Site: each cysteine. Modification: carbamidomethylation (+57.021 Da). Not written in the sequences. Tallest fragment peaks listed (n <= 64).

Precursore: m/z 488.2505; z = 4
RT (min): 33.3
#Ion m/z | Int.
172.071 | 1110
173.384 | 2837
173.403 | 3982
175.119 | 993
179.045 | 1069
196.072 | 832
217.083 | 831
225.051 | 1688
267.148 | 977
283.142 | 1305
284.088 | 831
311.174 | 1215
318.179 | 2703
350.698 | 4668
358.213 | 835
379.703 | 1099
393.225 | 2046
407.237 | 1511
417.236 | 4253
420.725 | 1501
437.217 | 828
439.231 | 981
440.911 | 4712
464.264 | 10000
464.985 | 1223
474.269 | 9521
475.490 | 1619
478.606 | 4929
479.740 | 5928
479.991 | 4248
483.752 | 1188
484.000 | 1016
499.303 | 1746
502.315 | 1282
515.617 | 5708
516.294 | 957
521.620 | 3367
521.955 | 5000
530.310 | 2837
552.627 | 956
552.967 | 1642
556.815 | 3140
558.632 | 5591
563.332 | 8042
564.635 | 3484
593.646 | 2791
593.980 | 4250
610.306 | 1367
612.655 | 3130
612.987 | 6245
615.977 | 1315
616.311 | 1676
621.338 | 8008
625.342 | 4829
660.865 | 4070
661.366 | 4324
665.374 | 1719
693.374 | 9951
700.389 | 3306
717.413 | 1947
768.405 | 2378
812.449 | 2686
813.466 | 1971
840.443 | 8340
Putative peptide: NGSEELAHDLALHVAFAR
Confidence in the match: 99%
Modifications: none | Chemical formula: C85H132N26O27 | Error: -1.3 ppm | Share of listed intensity explained: 51% | Bonds covered: 15 of 17 | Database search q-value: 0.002 | Protein: Elongation factor Ts (tsf, A0A0D8FVW0) | Residues: 164-181 | Organism: Ferrimicrobium acidiphilum | Observed mass: 1948.973 Da
Fragment ions: 172.071 = b2; 175.119 = y1; 318.179 = internal-VAF; 350.698 = y6++; 393.225 = y3; 407.237 = y7++; 417.236 = y11+++; 437.217 = internal-LAHD; 440.911 = y12+++; 464.264 = y4; 478.606 = y13+++; 483.752 = parent-H2O++++; 484.000 = parent-NH3++++; 499.303 = y9++; 521.620 = y14+++; 521.955 = y14+++ 13C; 556.815 = y10++; 563.332 = y5; 564.635 = y15+++; 593.646 = y16+++; 593.980 = y16+++ 13C; 612.655 = y17+++; 612.987 = y17+++ 13C; 625.342 = y11++; 660.865 = y12++; 661.366 = y12++ 13C; 700.389 = y6; 717.413 = y13++; 813.466 = y7

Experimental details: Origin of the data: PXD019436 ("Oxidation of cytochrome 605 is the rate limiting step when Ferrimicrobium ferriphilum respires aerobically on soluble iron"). Sampled organism(s): Ferrimicrobium acidiphilum DSM 19497. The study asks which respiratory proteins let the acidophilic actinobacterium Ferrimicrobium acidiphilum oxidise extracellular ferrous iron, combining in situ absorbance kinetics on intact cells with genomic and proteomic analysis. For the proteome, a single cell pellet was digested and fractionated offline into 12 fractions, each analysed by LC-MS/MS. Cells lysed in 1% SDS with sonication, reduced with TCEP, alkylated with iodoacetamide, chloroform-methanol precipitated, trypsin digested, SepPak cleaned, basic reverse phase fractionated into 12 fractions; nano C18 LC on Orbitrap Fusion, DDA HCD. Sample details: run type: fraction series; strain: DSM 19497; material: cells; fraction: basic reverse phase fraction 10. For digestion, trypsin was used. Fragmentation: HCD; instrument: Orbitrap Fusion.